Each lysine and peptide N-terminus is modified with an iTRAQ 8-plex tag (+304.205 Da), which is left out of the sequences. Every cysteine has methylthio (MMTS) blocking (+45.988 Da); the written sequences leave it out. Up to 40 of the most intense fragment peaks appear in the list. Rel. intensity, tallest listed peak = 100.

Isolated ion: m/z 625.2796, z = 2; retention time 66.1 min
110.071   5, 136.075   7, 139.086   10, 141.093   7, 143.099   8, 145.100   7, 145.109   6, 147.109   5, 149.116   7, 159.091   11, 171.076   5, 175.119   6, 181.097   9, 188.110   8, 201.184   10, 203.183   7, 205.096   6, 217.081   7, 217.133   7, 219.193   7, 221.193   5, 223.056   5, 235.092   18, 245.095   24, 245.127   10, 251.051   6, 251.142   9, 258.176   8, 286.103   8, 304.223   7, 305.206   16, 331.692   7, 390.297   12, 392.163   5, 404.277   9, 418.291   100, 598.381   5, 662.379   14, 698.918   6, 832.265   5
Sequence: LPM(+15.99)FGCTD
Estimated probability: 0.25
Peak assignments:
| m/z | ion |
|---|---|
| 418.291 | b1 |
| 235.092 | y2 |
| 662.379 | b3 |
| 390.297 | a1 |
| 217.081 | y2-H2O |
| 392.163 | PM(+15.99)F internal |
| 832.265 | y7 |

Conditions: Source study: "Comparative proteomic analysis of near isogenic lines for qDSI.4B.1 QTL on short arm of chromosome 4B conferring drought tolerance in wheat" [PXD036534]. The sample was taken from Triticum aestivum. Conditions of this sample: strain: near-isogenic line pair qDSI.4B.1-8; material: flag leaf; time: 7 days after anthesis; fraction: 8. Digest: trypsin. MS/MS acquired on Q Exactive HF.